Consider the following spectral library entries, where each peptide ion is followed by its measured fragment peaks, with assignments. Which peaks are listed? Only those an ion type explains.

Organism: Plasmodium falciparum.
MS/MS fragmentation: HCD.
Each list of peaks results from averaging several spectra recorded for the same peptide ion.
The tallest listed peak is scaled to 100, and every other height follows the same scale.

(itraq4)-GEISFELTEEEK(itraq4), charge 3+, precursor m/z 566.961
102.055 26 Imm-E
145.109 24 whole tag
187.145 5 internal LT-CO
197.129 10 internal LT-H2O
202.130 5 b1
203.103 13 internal TE-CO
213.088 8 internal TE-H2O
215.140 9 internal LT
231.098 13 internal TE
277.119 5 internal FE
291.216 100 y1
303.180 9 a2
331.174 41 b2
402.249 23 y2-H2O
416.264 11 a3
420.259 36 y2
444.259 36 b3
503.299 6 a4
513.281 44 b4-H2O
531.292 52 b4
549.304 38 y3
660.347 31 b5-H2O
761.383 5 y5-H2O
779.396 25 y5
807.404 49 b6
920.488 6 b7
Probability correct: 99%

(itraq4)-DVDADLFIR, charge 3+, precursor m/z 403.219
145.109 5 whole tag
158.093 14 y1-NH3
175.120 83 y1
187.073 3 internal DA
201.125 13 internal DL-CO
229.120 3 internal DL
233.166 41 internal LF-CO
260.138 73 b1
261.161 12 internal LF
271.178 21 y2-NH3
288.205 63 y2
331.212 12 a2
359.207 28 b2
418.248 7 y3-NH3
435.275 81 y3
474.235 100 b3
545.273 21 b4
548.360 20 y4
642.291 3 b5-H2O
660.301 35 b5
663.387 5 y5
Probability correct: 99%

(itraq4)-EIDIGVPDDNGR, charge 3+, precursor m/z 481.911
145.108 17 whole tag
158.093 9 y1-NH3
175.119 21 y1
185.093 9 internal PD-CO
213.088 7 internal PD
215.114 4 y2-NH3
232.141 5 y2
246.158 13 a1
274.153 36 b1
328.115 6 internal PDD
329.158 7 y3-NH3
337.150 29 y6++
346.185 51 y3
359.242 5 a2
387.237 15 b2
461.212 41 y4
484.255 7 b3-H2O
502.265 100 b3
559.212 4 y5-NH3
576.240 58 y5
587.355 4 a4
615.349 11 b4
656.266 4 y6-NH3
672.371 48 b5
673.292 59 y6
Probability correct: 99%